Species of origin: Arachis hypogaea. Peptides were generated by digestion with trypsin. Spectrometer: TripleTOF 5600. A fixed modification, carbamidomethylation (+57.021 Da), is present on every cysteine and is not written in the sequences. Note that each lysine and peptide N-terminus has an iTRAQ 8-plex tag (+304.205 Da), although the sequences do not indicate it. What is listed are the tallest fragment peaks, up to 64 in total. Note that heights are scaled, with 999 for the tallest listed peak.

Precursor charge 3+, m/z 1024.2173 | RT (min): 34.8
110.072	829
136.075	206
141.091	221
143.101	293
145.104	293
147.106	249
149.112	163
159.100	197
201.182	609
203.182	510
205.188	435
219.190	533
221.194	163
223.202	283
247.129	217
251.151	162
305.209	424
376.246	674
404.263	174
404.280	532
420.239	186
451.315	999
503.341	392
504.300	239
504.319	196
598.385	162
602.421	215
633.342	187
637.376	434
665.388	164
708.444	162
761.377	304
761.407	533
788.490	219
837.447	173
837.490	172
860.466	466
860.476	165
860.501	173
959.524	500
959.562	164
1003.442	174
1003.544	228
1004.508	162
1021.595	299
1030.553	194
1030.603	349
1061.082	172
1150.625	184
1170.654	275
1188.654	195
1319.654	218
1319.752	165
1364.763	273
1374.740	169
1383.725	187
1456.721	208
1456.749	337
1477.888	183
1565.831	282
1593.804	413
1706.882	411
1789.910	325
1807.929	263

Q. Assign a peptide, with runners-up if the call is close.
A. AQEQVVAGTMHHLTIEAIEAGEK
Estimated confidence: confident

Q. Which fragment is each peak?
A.
- y1, 451.315
- immonium H, 110.072
- b1, 376.246
- b4, 761.407
- y3, 637.376
- intact tag, 305.209
- b12, 1593.804
- b13, 1706.882
- b7, 1030.603
- b11, 1456.749
- b14-H2O, 1789.910
- y7, 1021.595
- b9-H2O, 1170.654
- y10, 1364.763
- b14, 1807.929
- b2, 504.300
- b9, 1188.654
- b3, 633.342
- y8, 1150.625
- y5, 837.447
- b5, 860.476
- b6, 959.562
- internal HL, 251.151

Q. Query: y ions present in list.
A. y1, y3, y5, y7, y8 and y10.